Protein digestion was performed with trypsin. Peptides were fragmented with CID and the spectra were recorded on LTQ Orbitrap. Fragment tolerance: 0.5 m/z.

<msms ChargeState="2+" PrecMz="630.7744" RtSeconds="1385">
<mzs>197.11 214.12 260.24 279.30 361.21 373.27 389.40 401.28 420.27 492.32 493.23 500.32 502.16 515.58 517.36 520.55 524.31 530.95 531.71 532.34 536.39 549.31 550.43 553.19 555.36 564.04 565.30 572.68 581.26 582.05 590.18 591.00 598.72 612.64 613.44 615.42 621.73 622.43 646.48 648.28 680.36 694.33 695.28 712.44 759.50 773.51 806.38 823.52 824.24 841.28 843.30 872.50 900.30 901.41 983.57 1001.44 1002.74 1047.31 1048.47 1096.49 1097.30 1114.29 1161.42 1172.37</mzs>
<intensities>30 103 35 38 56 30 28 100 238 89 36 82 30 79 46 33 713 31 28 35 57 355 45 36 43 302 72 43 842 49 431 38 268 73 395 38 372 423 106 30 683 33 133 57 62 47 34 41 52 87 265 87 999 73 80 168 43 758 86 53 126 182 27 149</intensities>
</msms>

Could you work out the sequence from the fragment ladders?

Converting the precursor at m/z 630.7744 (2+) to neutral mass gives 1259.534 Da.

With water plus a proton (19.018) as the starting point, the y ladder from the C-terminus reads:
y2 260.24: +241.22 = perhaps K/Q + L/I (order unknown)
y3 420.27: +160.03 = C(+57.02)
y4 549.31: +129.04 = E
y5 680.36: +131.05 = M
y6 843.30: +162.94 = Y
y7 900.30: +57.00 = G
y8 1047.31: +147.01 = a gap consistent with F, or M(+15.99)
y9 1161.42: +114.11 = N
Beyond the last y ion, up to the whole peptide (MH+): 99.12 = V

Reading from the N-terminal end, the b series starts at a proton (1.007):
b2 214.12: +213.11 = perhaps G + R, or N + V (order unknown)
b3 361.21: +147.09 = a gap consistent with F, or M(+15.99)
b5 581.26: +220.05 = perhaps G + Y (order unknown)
b7 841.28: +260.02 = perhaps E + M, or F + L/I, or L/I + M(+15.99), or P + Y (order unknown)
b8 1001.44: +160.16 = C(+57.02)
b9 1114.29: +112.85 = L/I
From the last b ion to the whole peptide (MH+ - H2O): 128.24 = K/Q

Putting the steps together: VN<147.09>GYMEC[Carbamidomethyl]L(K/Q). This is not a full sequence. L is written for L/I.

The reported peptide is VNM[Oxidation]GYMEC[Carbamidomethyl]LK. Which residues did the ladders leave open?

The gap of 147.09 is M[Oxidation], calculated 147.035.
The peptide's calculated mass is 1259.535 Da.

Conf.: confident
Explained peaks:
mz,ion
900.30,y7
581.26,b5
1047.31,y8
524.31,y8²⁺
680.36,y5
621.73,prec-H2O²⁺
549.31,y4
843.30,y6
420.27,y3
1114.29,b9
1001.44,b8
695.28,b6-NH3
214.12,b2
401.28,b4-NH3
841.28,b7
1048.47,y8 13C
901.41,y7 13C
361.21,b3
1096.49,b9-H2O
824.24,b7-NH3
550.43,y4 13C
260.24,y2
532.34,y4-NH3
694.33,b6-H2O
197.11,b2-NH3
1161.42,y9